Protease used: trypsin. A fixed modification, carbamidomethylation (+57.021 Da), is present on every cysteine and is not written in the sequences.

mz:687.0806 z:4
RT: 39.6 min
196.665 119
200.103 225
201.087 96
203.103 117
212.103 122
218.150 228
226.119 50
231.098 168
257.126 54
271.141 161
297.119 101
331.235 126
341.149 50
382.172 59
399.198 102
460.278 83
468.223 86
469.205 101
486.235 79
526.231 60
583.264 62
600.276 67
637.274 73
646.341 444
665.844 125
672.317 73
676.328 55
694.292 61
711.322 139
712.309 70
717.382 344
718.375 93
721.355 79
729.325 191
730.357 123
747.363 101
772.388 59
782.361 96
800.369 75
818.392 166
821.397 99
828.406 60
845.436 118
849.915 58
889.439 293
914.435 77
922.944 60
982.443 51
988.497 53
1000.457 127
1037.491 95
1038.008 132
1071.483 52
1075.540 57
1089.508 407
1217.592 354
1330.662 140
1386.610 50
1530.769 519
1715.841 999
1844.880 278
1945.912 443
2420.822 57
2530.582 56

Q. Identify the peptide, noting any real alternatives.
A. QAAQSWGATEGQAELKDEQAGEEIAK - almost certain, 99%

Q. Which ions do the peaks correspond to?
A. {"1715.84": "y16", "1530.77": "y14", "646.34": "y6", "1945.91": "y18", "1089.51": "y10", "1217.59": "y11", "717.38": "y7", "1844.88": "y17", "218.15": "y2", "200.10": "b2", "729.33": "b7", "231.10": "internal TE", "271.14": "b3", "1330.66": "y12", "711.32": "b7-H2O", "1000.46": "y19-NH3(2+)", "331.24": "y3", "665.84": "y12(2+)", "730.36": "y13(2+)", "845.44": "y8", "203.10": "internal TE-CO", "399.20": "b4", "469.21": "b5-NH3", "821.40": "y15-NH3(2+)", "782.36": "b8-H2O", "201.09": "internal AE", "1037.49": "y20(2+)", "468.22": "b5-H2O", "460.28": "y4", "721.36": "y13-H2O(2+)", "486.24": "b5", "914.44": "y17-NH3(2+)", "800.37": "b8", "672.32": "b6", "712.31": "b7-NH3", "828.41": "y8-NH3", "922.94": "y17(2+)", "382.17": "b4-NH3", "849.92": "y16-NH3(2+)", "257.13": "internal GQA", "1071.48": "y10-H2O"}
Probably co-isolated: GALGSVAAAADVESR (2+), giving y6 676.33, y7 747.36, y9 889.44, y11 1075.54